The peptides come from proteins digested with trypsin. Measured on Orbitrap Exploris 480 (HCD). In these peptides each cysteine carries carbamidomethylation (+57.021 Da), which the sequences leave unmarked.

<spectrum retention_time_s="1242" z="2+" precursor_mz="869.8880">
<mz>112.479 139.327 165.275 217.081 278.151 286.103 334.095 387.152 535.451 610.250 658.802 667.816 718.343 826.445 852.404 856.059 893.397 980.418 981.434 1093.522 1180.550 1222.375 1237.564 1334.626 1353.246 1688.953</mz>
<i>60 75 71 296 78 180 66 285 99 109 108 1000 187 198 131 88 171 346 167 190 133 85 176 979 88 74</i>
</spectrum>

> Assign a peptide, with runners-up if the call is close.
SESTPGSLSGTEQAEMK [high, 99%]

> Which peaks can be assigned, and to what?
278.151,y2
893.397,y8
980.418,y9
1093.522,y10
1180.550,y11
1237.564,y12
1334.626,y13
667.816,y13++
718.343,y14++
217.081,b2
658.802,y13-H2O++
286.103,b3-H2O
387.152,b4-H2O